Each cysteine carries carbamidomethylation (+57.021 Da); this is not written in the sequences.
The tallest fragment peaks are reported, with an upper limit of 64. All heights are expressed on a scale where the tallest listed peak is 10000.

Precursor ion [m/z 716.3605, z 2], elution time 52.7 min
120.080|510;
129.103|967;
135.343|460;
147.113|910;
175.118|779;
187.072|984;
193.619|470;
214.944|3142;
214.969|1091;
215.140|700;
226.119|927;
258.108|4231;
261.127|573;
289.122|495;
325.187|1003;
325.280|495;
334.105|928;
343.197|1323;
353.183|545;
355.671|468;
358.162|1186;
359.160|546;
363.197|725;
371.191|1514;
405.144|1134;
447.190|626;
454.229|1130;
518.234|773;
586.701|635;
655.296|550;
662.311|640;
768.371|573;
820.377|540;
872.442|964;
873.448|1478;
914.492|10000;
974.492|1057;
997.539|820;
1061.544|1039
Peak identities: y1-H2O 129.103 | y1 147.113 | b2 187.072 | PQ internal 226.119 | b3 258.108 | LM(+15.99) internal 261.127 | a4 343.197 | b4-H2O 353.183 | b4 371.191 | DALM(+15.99) internal 447.190 | b5-CH4SO 454.229 | b5 518.234 | y8 914.492 | y9 1061.544
Top candidate: ADALM(+15.99)PQETQALK (90%)
PTMs: oxidation on M5
Elemental formula: C60H102N16O22S
Calculated mass: 1430.7075 Da
Mass error: -0.8 ppm
Share of listed intensity explained: 54%
Cleavages seen: 5 of 12
From protein: Septin-1 (SEPTIN1, Q8WYJ6)
Residues whose order the peaks leave open: A1-D2, P6-L12
Likely co-fragmented peptide: IEDVTPIPSDSTR [z=2] - y1 175.118 | b3 358.162 | y3 363.197 | y6 662.311 | y8 872.442

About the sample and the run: The sample was obtained from Homo sapiens. Sample details: material: activated CD4+ T cells; clinical group: healthy; extract: anti-V5 immunoprecipitation, in-gel tryptic digest. The digestion used trypsin. Fragmentation: HCD; instrument: Q Exactive HF.